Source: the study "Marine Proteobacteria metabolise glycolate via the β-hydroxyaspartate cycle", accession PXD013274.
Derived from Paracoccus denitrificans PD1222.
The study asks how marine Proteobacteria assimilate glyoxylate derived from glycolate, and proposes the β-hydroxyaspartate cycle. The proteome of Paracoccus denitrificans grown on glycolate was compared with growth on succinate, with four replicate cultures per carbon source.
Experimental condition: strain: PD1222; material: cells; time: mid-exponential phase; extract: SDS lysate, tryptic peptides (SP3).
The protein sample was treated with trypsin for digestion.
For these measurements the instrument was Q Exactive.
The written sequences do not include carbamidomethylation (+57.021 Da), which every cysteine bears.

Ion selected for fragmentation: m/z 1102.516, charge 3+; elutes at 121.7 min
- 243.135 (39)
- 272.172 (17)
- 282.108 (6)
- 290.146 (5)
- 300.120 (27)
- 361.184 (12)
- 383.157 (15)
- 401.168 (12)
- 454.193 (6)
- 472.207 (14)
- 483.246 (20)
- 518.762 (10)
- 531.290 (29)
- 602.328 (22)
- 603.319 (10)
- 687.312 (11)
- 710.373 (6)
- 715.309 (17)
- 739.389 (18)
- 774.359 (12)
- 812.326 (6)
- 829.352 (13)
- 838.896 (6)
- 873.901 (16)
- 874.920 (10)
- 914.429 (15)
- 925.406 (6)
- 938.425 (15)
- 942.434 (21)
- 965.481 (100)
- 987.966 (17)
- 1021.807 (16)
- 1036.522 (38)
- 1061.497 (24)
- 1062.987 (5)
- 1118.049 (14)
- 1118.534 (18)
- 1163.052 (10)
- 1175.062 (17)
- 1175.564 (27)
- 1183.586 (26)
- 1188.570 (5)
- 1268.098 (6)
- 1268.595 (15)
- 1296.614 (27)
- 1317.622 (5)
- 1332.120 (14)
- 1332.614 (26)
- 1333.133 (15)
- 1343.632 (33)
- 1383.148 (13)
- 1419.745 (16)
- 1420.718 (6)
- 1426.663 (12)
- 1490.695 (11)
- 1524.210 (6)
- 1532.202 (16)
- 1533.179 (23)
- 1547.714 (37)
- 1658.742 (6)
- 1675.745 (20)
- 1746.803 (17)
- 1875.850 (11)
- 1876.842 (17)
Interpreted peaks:
m/z 290.146: y2
m/z 361.184: y3
m/z 531.290: y5
m/z 602.328: y6
m/z 739.389: y7
m/z 965.481: y9
m/z 483.246: y9^2
m/z 1036.522: y10
m/z 518.762: y10^2
m/z 1183.586: y11
m/z 1343.632: y12
m/z 1490.695: y13
m/z 1547.714: y14
m/z 774.359: y14^2
m/z 1746.803: y16
m/z 873.901: y16^2
m/z 1875.850: y17
m/z 938.425: y17^2
m/z 987.966: y18^2
m/z 1061.497: y19^2
m/z 1118.049: y20^2
m/z 1175.062: y21^2
m/z 1268.098: y22^2
m/z 1296.614: y23^2
m/z 1332.120: y24^2
m/z 1532.202: y28^2
m/z 1021.807: y28^3
m/z 243.135: b2
m/z 1658.742: y15-NH3
m/z 282.108: internal PDS-H2O
m/z 300.120: internal PDS
m/z 401.168: internal PDST
m/z 472.207: internal PDSTA
m/z 1175.564: y21^2 iso1
m/z 1268.595: y22^2 iso1
m/z 1332.614: y24^2 iso1
m/z 1876.842: y17 iso1
Best match: LEPDSTAGWNLFVEAQGFCFAPEHAGLADR
Conf.: very strong
Modifications: only the fixed ones; Calculated mass: 3304.5248 Da; Share of listed intensity explained: 71%; Bonds covered: 21 of 29; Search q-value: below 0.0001; Protein: Uncharacterized protein (Pden_2526, A1B519); Position in protein: 66-95; Species: Paracoccus denitrificans; Residues the ladder does not order: L1-E2, P3-T6, A15-Q16, P22-E23, G26-L27, D29-R30